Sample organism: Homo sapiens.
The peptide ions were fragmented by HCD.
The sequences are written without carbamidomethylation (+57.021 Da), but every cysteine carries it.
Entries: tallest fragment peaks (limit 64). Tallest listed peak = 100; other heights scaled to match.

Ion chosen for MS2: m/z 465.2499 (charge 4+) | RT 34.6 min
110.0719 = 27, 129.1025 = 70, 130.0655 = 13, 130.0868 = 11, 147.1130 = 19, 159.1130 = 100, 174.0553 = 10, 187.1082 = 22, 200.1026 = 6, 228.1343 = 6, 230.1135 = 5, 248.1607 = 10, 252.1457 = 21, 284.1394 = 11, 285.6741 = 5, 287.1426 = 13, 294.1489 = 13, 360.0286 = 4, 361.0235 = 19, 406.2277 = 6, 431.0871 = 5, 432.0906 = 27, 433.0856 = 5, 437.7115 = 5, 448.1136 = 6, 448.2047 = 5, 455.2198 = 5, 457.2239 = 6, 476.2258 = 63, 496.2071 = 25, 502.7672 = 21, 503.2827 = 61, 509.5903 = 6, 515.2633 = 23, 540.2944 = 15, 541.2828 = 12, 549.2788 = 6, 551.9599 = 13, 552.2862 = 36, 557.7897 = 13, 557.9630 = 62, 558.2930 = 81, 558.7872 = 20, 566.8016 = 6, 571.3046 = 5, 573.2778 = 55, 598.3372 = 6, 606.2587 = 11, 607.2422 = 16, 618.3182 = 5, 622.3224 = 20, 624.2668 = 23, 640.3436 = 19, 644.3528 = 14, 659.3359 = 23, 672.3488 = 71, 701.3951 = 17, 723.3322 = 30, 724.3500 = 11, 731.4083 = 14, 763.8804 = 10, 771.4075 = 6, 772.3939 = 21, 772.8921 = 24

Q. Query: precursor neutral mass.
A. 1856.970 Da, i.e. (m/z − 1.00728) × 4.

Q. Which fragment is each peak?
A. 159.11 = a2, 558.29 = y14+++ iso1, 129.10 = y1-H2O, 557.96 = y14+++, 503.28 = y5, 110.07 = immonium H, 772.89 = y13++ iso1, 515.26 = y13+++, 187.11 = b2, 502.77 = y9++, 252.15 = y5++, 772.39 = y13++, 640.34 = y6, 147.11 = y1, 540.29 = KPWQ internal, 557.79 = y10-H2O++, 284.14 = PW internal, 130.09 = y1-NH3, 248.16 = y2, 763.88 = y13-NH3++, 406.23 = y4, 228.13 = LN internal, 566.80 = y10++, 598.34 = b5, 437.71 = y8-NH3++

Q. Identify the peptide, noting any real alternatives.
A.
1) SVKPWQQLNHHPGTTK, 99%

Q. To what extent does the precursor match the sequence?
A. Compared with the calculated m/z (465.2484), the error amounts to +3.2 ppm.

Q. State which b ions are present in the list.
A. b2 and b5.

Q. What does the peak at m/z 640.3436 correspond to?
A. It is y6 at m/z 640.3436: the last 6 residues (HPGTTK), charge 1+.

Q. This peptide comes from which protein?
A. Probable tubulin polyglutamylase TTLL2 (TTLL2, Q9BWV7), residues 137 to 152.